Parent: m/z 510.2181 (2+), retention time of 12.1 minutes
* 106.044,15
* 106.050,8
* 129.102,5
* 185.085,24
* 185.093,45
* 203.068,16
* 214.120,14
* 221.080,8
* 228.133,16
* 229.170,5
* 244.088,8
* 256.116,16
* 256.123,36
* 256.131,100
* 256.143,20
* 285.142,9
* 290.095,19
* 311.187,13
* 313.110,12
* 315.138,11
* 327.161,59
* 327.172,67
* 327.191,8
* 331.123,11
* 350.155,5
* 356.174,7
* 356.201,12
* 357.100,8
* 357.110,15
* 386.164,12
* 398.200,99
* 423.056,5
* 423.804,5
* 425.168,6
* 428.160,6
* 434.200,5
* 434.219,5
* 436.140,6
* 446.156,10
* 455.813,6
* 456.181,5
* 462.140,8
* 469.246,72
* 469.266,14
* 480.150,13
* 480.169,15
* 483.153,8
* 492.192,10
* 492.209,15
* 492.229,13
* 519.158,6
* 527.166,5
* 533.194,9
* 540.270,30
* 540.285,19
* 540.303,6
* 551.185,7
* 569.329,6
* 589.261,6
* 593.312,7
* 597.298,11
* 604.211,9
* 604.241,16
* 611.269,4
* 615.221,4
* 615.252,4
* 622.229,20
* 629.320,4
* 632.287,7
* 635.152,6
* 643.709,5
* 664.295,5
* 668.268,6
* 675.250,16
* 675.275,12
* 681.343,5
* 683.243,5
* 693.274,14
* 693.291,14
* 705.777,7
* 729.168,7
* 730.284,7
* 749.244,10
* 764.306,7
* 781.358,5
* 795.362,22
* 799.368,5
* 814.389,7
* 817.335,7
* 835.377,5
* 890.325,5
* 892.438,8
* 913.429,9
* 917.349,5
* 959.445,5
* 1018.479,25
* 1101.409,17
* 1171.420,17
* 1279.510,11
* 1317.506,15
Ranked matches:
#1 [+42.0106]-AAAAAAAGDSDS: near certain
Modified residues: acetylation on the N-terminus
Calculated monoisotopic mass: 1018.4203 Da
Error: +1.3 ppm
Share of listed intensity explained: 44%
Backbone bonds with an ion: 9 of 11
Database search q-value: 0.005
Taxon: Homo sapiens
Fragment ions:
- 106.05: y1
- 185.09: b2
- 203.07: y2-H2O
- 214.12: int. AAA
- 221.08: y2
- 228.13: a3
- 256.13: b3
- 290.10: y3-H2O
- 327.16: b4
- 331.12: int. AGDS
- 398.20: b5
- 462.14: y5-H2O
- 469.25: b6
- 480.15: y5
- 533.19: y6-H2O
- 540.29: b7
- 551.19: y6
- 597.30: b8
- 604.21: y7-H2O
- 622.23: y7
- 675.25: y8-H2O
- 693.27: y8
- 764.31: y9
- 781.36: b10-H2O
- 799.37: b10
- 817.34: y10-H2O

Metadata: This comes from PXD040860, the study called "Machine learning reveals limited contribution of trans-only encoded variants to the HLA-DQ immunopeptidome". The sample was taken from Homo sapiens. Conditions of this sample: run type: fraction series; strain: IHW09031; material: HLA-homozygous B lymphoblastoid cells; medium: RPMI with 15% fetal bovine serum and sodium pyruvate; extract: HLA-DQ-bound peptides (SPVL3 antibody affinity eluate); fraction: RP-HPLC fraction 14. No digest: the peptides were measured without adding a protease. The instrument in this experiment was TripleTOF 5600.